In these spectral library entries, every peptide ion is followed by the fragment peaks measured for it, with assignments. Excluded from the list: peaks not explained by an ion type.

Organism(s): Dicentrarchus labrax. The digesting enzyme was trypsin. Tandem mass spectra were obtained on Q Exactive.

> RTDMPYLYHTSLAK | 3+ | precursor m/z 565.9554
129.102 100 y1-H2O
130.086 37 y1-NH3
136.076 77 Y immonium
147.113 35 y1
200.139 20 y2-H2O
201.123 8 y2-NH3
218.150 10 y2
239.114 9 HT internal
249.160 31 YL-CO internal
277.154 11 YL internal
301.128 9 YH internal
328.690 7 y6²⁺
373.183 42 b3
418.266 9 y4
504.223 69 b4
519.312 22 y5
589.277 8 b9²⁺
656.371 21 y6
674.308 8 b11-H2O²⁺
674.813 9 b11-H2O²⁺ iso1
736.342 18 a6
764.338 56 b6
819.434 23 y7
849.431 12 a7
877.422 30 b7
1012.490 17 a8
1040.485 35 b8
1095.572 6 y9
Posterior probability: 99%